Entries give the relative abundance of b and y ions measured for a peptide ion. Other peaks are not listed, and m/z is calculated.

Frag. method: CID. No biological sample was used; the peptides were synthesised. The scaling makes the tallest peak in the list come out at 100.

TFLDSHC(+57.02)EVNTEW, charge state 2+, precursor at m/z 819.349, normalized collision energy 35
249.123 = 4% [b2]
334.140 = 10% [y2]
351.166 = 1% [b6(2+)]
362.207 = 3% [b3]
431.182 = 1% [b7(2+)]
435.187 = 12% [y3]
477.234 = 3% [b4]
545.237 = 2% [b9(2+)]
549.230 = 21% [y4]
564.266 = 1% [b5]
581.235 = 1% [y9(2+)]
602.259 = 13% [b10(2+)]
638.749 = 6% [y10(2+)]
648.299 = 9% [y5]
652.782 = 20% [b11(2+)]
695.291 = 22% [y11(2+)]
701.325 = 6% [b6]
717.304 = 97% [b12(2+)]
768.825 = 3% [y12(2+)]
777.341 = 3% [y6]
861.356 = 2% [b7]
937.372 = 4% [y7]
990.399 = 22% [b8]
1074.431 = 3% [y8]
1089.467 = 100% [b9]
1161.463 = 7% [y9]
1203.510 = 49% [b10]
1276.490 = 6% [y10]
1304.558 = 41% [b11]
1389.574 = 3% [y11]
1433.600 = 28% [b12]

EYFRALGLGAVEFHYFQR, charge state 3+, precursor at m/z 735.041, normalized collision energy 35
293.113 = 1% [b2]
303.178 = 6% [y2]
307.158 = 1% [y4(2+)]
334.164 = 1% [b5(2+)]
375.688 = 27% [y5(2+)]
390.706 = 2% [b6(2+)]
419.216 = 1% [b7(2+)]
440.182 = 4% [b3]
449.222 = 21% [y6(2+)]
450.246 = 36% [y3]
504.269 = 21% [b9(2+)]
513.743 = 9% [y7(2+)]
539.788 = 11% [b10(2+)]
563.277 = 27% [y8(2+)]
589.322 = 15% [b11(2+)]
596.283 = 11% [b4]
598.796 = 10% [y9(2+)]
613.309 = 100% [y4]
627.307 = 9% [y10(2+)]
667.320 = 4% [b5]
683.849 = 8% [y11(2+)]
712.359 = 22% [y12(2+)]
727.377 = 14% [b13(2+)]
750.368 = 61% [y5]
768.902 = 7% [y13(2+)]
780.404 = 16% [b6]
795.907 = 35% [b14(2+)]
804.420 = 11% [y14(2+)]
837.425 = 9% [b7]
877.438 = 26% [b15(2+)]
882.471 = 3% [y15(2+)]
897.437 = 50% [y6]
950.509 = 23% [b8]
956.005 = 9% [y16(2+)]
1007.531 = 14% [b9]
1015.002 = 24% [b17(2+)]
1026.479 = 49% [y7]
1037.536 = 3% [y17(2+)]
1078.568 = 36% [b10]
1125.548 = 11% [y8]
1177.636 = 12% [b11]
1196.585 = 4% [y9]
1253.606 = 5% [y10]
1306.679 = 21% [b12]
1453.747 = 10% [b13]

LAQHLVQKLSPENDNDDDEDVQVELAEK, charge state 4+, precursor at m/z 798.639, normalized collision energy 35
276.155 = 3% [y2]
282.169 = 1% [b5(2+)]
295.163 = 1% [y5(2+)]
306.855 = 1% [b8(3+)]
313.187 = 1% [b3]
344.550 = 1% [b9(3+)]
344.697 = 1% [y6(2+)]
347.193 = 7% [y3]
373.561 = 1% [b10(3+)]
395.732 = 1% [b7(2+)]
405.912 = 1% [b11(3+)]
408.727 = 3% [y7(2+)]
448.926 = 1% [b12(3+)]
450.246 = 2% [b4]
458.261 = 5% [y8(2+)]
460.277 = 12% [y4]
515.774 = 4% [y9(2+)]
516.322 = 8% [b9(2+)]
525.283 = 2% [b14(3+)]
559.838 = 12% [b10(2+)]
563.297 = 3% [b15(3+)]
563.330 = 3% [b5]
580.296 = 4% [y10(2+)]
589.319 = 31% [y5]
608.364 = 1% [b11(2+)]
637.809 = 7% [y11(2+)]
662.398 = 4% [b6]
672.885 = 9% [b12(2+)]
678.324 = 5% [b18(3+)]
688.388 = 41% [y6]
695.323 = 6% [y12(2+)]
721.338 = 11% [b19(3+)]
729.907 = 5% [b13(2+)]
790.457 = 13% [b7]
792.703 = 1% [b21(3+)]
801.366 = 1% [y21(3+)]
809.858 = 2% [y14(2+)]
816.446 = 60% [y7]
835.389 = 26% [b22(3+)]
844.442 = 8% [b15(2+)]
867.371 = 3% [y15(2+)]
868.412 = 23% [b23(3+)]
901.955 = 18% [b16(2+)]
911.426 = 38% [b24(3+)]
915.515 = 13% [y8]
918.552 = 2% [b8]
924.393 = 7% [y16(2+)]
959.469 = 33% [b17(2+)]
960.456 = 9% [y25(3+)]
972.800 = 35% [b26(3+)]
988.914 = 4% [y17(2+)]
1003.142 = 3% [y26(3+)]
1016.982 = 26% [b18(2+)]
1026.821 = 3% [y27(3+)]
1030.542 = 10% [y9]
1031.636 = 8% [b9]
1037.440 = 4% [y18(2+)]
1080.956 = 2% [y19(2+)]
1081.503 = 21% [b19(2+)]
1118.668 = 2% [b10]
1137.498 = 1% [y20(2+)]
1139.017 = 100% [b20(2+)]
1159.584 = 6% [y10]
1188.551 = 25% [b21(2+)]
1201.546 = 1% [y21(2+)]
1215.721 = 1% [b11]
1252.580 = 14% [b22(2+)]
1265.575 = 1% [y22(2+)]
1274.611 = 2% [y11]
1302.115 = 3% [b23(2+)]
1344.763 = 1% [b12]
1389.638 = 1% [y12]
1423.178 = 1% [b25(2+)]
1458.697 = 1% [b26(2+)]
1458.806 = 1% [b13]
1573.833 = 1% [b14]
1687.876 = 1% [b15]

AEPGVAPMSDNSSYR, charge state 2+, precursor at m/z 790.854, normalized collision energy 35
298.140 = 1% [b3]
338.182 = 1% [y2]
355.161 = 1% [b4]
425.214 = 1% [y3]
454.230 = 3% [b5]
480.198 = 1% [y8(2+)]
512.246 = 1% [y4]
525.267 = 6% [b6]
528.724 = 1% [y9(2+)]
564.243 = 1% [y10(2+)]
622.320 = 1% [b7]
626.289 = 1% [y5]
642.288 = 1% [y12(2+)]
690.814 = 100% [y13(2+)]
741.316 = 1% [y6]
753.360 = 1% [b8]
755.336 = 1% [y14(2+)]
828.348 = 1% [y7]
840.392 = 1% [b9]
955.419 = 1% [b10]
959.389 = 1% [y8]
1056.442 = 19% [y9]
1069.462 = 1% [b11]
1127.479 = 10% [y10]
1156.494 = 1% [b12]
1226.547 = 1% [y11]
1243.526 = 1% [b13]
1283.568 = 1% [y12]
1380.621 = 1% [y13]
1406.589 = 1% [b14]

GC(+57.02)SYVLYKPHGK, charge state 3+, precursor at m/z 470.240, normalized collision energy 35
147.113 = 1% [y1]
171.100 = 1% [y3(2+)]
204.134 = 1% [y2]
218.059 = 7% [b2]
283.674 = 1% [y5(2+)]
305.091 = 1% [b3]
341.193 = 1% [y3]
365.206 = 1% [y6(2+)]
421.748 = 2% [y7(2+)]
438.246 = 2% [y4]
486.236 = 1% [b8(2+)]
534.763 = 1% [b9(2+)]
552.814 = 8% [y9(2+)]
566.341 = 1% [y5]
567.223 = 1% [b5]
596.330 = 100% [y10(2+)]
603.292 = 1% [b10(2+)]
631.803 = 1% [b11(2+)]
676.345 = 1% [y11(2+)]
680.307 = 1% [b6]
729.404 = 1% [y6]
842.488 = 1% [y7]
843.371 = 1% [b7]
941.557 = 1% [y8]

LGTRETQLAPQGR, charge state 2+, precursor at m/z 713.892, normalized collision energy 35
232.140 = 2% [y2]
272.160 = 1% [b3]
321.190 = 1% [y6(2+)]
360.199 = 2% [y3]
385.219 = 1% [y7(2+)]
428.262 = 9% [b4]
450.251 = 2% [b8(2+)]
457.252 = 59% [y4]
485.769 = 1% [b9(2+)]
500.265 = 1% [y9(2+)]
528.289 = 40% [y5]
534.296 = 1% [b10(2+)]
557.304 = 12% [b5]
578.315 = 8% [y10(2+)]
598.325 = 2% [b11(2+)]
628.839 = 5% [y11(2+)]
641.373 = 26% [y6]
657.350 = 6% [y12(2+)]
658.352 = 6% [b6]
769.432 = 18% [y7]
786.410 = 10% [b7]
870.479 = 35% [y8]
899.495 = 22% [b8]
970.532 = 100% [b9]
999.522 = 30% [y9]
1067.584 = 1% [b10]
1155.623 = 1% [y10]
1195.643 = 6% [b11]
1252.664 = 12% [b12]
1256.671 = 1% [y11]

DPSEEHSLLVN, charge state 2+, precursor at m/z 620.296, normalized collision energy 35
213.087 = 1% [b2]
232.129 = 6% [y2]
300.119 = 1% [b3]
345.213 = 3% [y3]
348.135 = 1% [b6(2+)]
391.651 = 1% [b7(2+)]
406.219 = 1% [y7(2+)]
429.162 = 1% [b4]
448.193 = 1% [b8(2+)]
458.297 = 1% [y4]
504.735 = 19% [b9(2+)]
514.256 = 1% [y9(2+)]
545.329 = 8% [y5]
554.269 = 100% [b10(2+)]
558.204 = 1% [b5]
562.783 = 3% [y10(2+)]
682.388 = 1% [y6]
695.263 = 1% [b6]
782.295 = 1% [b7]
811.431 = 2% [y7]
895.379 = 11% [b8]
940.473 = 1% [y8]
1008.463 = 38% [b9]
1027.505 = 1% [y9]
1107.532 = 50% [b10]
1124.558 = 1% [y10]

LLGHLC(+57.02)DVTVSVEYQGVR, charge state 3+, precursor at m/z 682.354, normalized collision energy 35
211.132 = 2% [b4(2+)]
227.175 = 7% [b2]
230.137 = 6% [y4(2+)]
274.187 = 9% [y2]
284.197 = 3% [b3]
331.209 = 41% [y3]
376.190 = 6% [y6(2+)]
405.202 = 5% [b7(2+)]
421.256 = 9% [b4]
425.725 = 18% [y7(2+)]
459.267 = 38% [y4]
469.241 = 31% [y8(2+)]
505.260 = 18% [b9(2+)]
518.775 = 25% [y9(2+)]
534.340 = 13% [b5]
554.795 = 35% [b10(2+)]
569.299 = 100% [y10(2+)]
598.311 = 35% [b11(2+)]
622.331 = 87% [y5]
647.845 = 45% [b12(2+)]
676.346 = 33% [y12(2+)]
694.370 = 19% [b6]
712.366 = 37% [b13(2+)]
751.373 = 83% [y6]
756.362 = 3% [y13(2+)]
793.898 = 28% [b14(2+)]
809.397 = 13% [b7]
850.442 = 49% [y7]
857.927 = 27% [b15(2+)]
881.433 = 11% [y15(2+)]
886.438 = 31% [b16(2+)]
908.466 = 29% [b8]
909.944 = 36% [y16(2+)]
935.972 = 30% [b17(2+)]
937.474 = 75% [y8]
966.486 = 11% [y17(2+)]
1009.514 = 19% [b9]
1036.542 = 13% [y9]
1108.582 = 14% [b10]
1137.590 = 7% [y10]
1195.614 = 6% [b11]
1236.658 = 4% [y11]
1294.682 = 2% [b12]
1423.725 = 1% [b13]